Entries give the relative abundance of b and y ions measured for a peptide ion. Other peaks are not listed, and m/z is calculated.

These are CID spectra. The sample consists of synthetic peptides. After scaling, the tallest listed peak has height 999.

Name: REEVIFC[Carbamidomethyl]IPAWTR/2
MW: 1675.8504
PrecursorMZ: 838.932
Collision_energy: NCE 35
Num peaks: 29
276.167 29 y2
286.151 134 b2
372.214 37 y6++
415.194 305 b3
452.229 44 y7++
462.246 70 y3
514.262 188 b4
524.268 32 b8++
533.283 72 y4
582.305 119 y9++
608.313 59 b10++
627.346 261 b5
630.336 597 y5
743.420 281 y6
751.877 100 b12++
760.882 320 y12++
774.414 518 b6
903.451 348 y7
934.445 460 b7
1047.529 999 b8
1050.519 557 y8
1144.582 41 b9
1163.603 434 y9
1215.619 471 b10
1262.671 716 y10
1391.714 376 y11
1401.698 174 b11
1502.746 293 b12
1520.757 339 y12

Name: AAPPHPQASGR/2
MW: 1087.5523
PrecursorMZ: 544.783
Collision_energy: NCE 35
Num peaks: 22
175.119 3 y1
232.140 1 y2
240.134 6 b3
308.164 9 y6++
319.172 4 y3
337.187 7 b4
350.182 1 b7++
376.694 77 y7++
385.701 2 b8++
390.210 4 y4
425.220 8 y8++
429.217 2 b9++
473.746 999 y9++
474.246 597 b5
518.268 14 y5
615.321 62 y6
699.357 8 b7
752.380 10 y7
770.394 1 b8
849.433 40 y8
857.426 1 b9
946.485 14 y9

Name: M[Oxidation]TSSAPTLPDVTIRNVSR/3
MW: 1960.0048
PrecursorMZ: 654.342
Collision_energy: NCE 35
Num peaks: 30
238.135 1 y4++
249.090 58 b2
316.185 1 y5++
336.122 12 b3
361.219 3 y3
423.154 8 b4
423.251 8 y7++
472.785 36 y8++
475.262 1 y4
494.192 33 b5
530.299 3 y9++
578.825 64 y10++
591.244 5 b6
635.367 26 y11++
685.891 21 y12++
692.292 2 b7
734.418 999 y13++
743.882 2 b14++
744.448 1 y6
769.936 173 y14++
800.904 1 b15++
805.376 4 b8
813.452 391 y15++
845.495 4 y7
850.438 5 b16++
856.968 401 y16++
907.492 34 y17++
944.564 3 y8
1017.456 3 b10
1059.591 1 y9

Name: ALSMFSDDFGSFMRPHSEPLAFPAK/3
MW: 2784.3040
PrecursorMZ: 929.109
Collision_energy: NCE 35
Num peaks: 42
272.160 29 b3
315.203 57 y3
372.226 2 y7++
403.201 27 b4
436.747 6 y8++
462.271 60 y4
480.263 1 y9++
533.308 22 y5
548.793 7 y10++
550.269 49 b5
597.319 65 y11++
637.301 16 b6
646.392 6 y6
675.370 180 y12++
743.445 133 y7
752.328 43 b7
814.424 200 y14++
845.374 9 b15++
857.940 185 y15++
872.488 33 y8
913.903 101 b16++
957.419 22 b17++
959.985 334 y17++
1014.424 61 b9
1017.499 487 y18++
1021.940 130 b18++
1071.445 48 b10
1096.579 24 y10
1127.009 27 b20++
1158.477 39 b11
1162.527 95 b21++
1193.631 999 y11
1284.588 19 b23++
1305.546 18 b12
1349.732 7 y12
1357.641 4 y24++
1436.586 27 b13
1592.687 34 b14
1627.841 2 y14
1689.740 1 b15
1771.895 3 y16
1913.831 1 b17

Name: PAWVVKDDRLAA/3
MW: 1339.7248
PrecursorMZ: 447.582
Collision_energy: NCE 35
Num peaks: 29
161.092 9 y2
169.097 107 b2
273.156 1 y5++
274.176 3 y3
330.669 10 y6++
341.208 6 b6++
355.176 124 b3
394.717 128 y7++
398.721 81 b7++
430.277 72 y4
454.245 161 b4
456.235 30 b8++
493.785 139 y9++
534.285 22 b9++
545.304 137 y5
553.313 107 b5
586.825 999 y10++
590.827 25 b10++
622.343 565 y11++
626.346 69 b11++
660.331 425 y6
681.408 12 b6
788.426 116 y7
796.435 3 b7
887.495 64 y8
911.462 1 b8
986.563 12 y9
1067.563 1 b9
1172.642 1 y10

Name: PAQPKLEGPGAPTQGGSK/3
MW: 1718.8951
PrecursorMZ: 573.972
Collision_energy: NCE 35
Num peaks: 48
169.097 23 b2
174.598 1 y4++
234.145 7 y2
238.627 3 y5++
289.151 1 y6++
291.166 5 y3
297.156 272 b3
318.197 4 b6++
337.677 269 y7++
348.188 37 y4
373.196 20 y8++
382.719 28 b7++
394.208 33 b4
401.706 2 y9++
411.229 25 b8++
450.233 166 y10++
459.756 67 b9++
476.246 20 y5
478.743 127 y11++
488.267 26 b10++
522.303 20 b5
523.785 302 b11++
543.265 10 y12++
577.294 12 y6
599.807 12 y13++
622.835 21 b13++
635.388 32 b6
663.854 33 y14++
674.347 841 y7
686.865 5 b14++
712.381 999 y15++
715.375 4 b15++
743.886 10 b16++
745.384 61 y8
764.430 90 b7
776.410 265 y16++
787.402 18 b17++
802.405 97 y9
811.928 223 y17++
821.452 95 b8
899.458 27 y10
918.504 8 b9
956.480 64 y11
975.526 16 b10
1046.563 108 b11
1085.522 10 y12
1198.606 7 y13
1423.754 1 y15

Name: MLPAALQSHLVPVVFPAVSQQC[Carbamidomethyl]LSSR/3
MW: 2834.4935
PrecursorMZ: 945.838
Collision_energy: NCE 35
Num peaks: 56
262.151 2 y2
311.652 1 y5++
342.185 5 b3
349.183 82 y3
375.682 1 y6++
413.222 3 b4
462.267 41 y4
475.250 10 b9++
483.227 13 y8++
484.259 13 b5
531.792 11 b10++
532.761 4 y9++
568.280 4 y10++
581.326 80 b11++
597.343 5 b6
616.806 425 y11++
622.298 173 y5
629.852 26 b12++
679.387 90 b13++
690.340 295 y12++
725.401 7 b7
728.921 265 b14++
739.875 46 y13++
750.356 171 y6
789.409 5 y14++
802.455 435 b15++
812.433 57 b8
837.935 999 y15++
878.415 175 y7
886.500 71 b17++
887.469 42 y16++
949.492 5 b9
965.447 357 y8
1012.541 16 y18++
1043.579 75 b20++
1062.576 41 b10
1064.515 88 y9
1120.086 44 y20++
1135.552 54 y10
1161.645 926 b11
1176.628 3 y21++
1232.605 628 y11
1247.665 10 y23++
1258.698 3 b12
1331.198 24 b25++
1352.734 4 y25++
1357.766 75 b13
1379.674 190 y12
1456.834 192 b14
1478.742 40 y13
1577.810 9 y14
1603.903 170 b15
1674.863 52 y15
1771.993 6 b17
1871.061 5 b18
1958.093 1 b19

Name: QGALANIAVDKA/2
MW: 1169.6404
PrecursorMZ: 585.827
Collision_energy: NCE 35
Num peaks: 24
186.087 19 b2
218.150 66 y2
257.124 75 b3
333.177 183 y3
365.708 2 y7++
370.208 72 b4
401.227 13 y8++
432.245 185 y4
441.246 42 b5
493.287 75 y10++
503.282 305 y5
541.304 999 b11++
555.289 71 b6
616.366 99 y6
668.373 71 b7
730.409 306 y7
739.410 132 b8
801.446 367 y8
838.478 145 b9
914.531 111 y9
953.505 113 b10
985.568 51 y10
1042.589 13 y11
1081.600 7 b11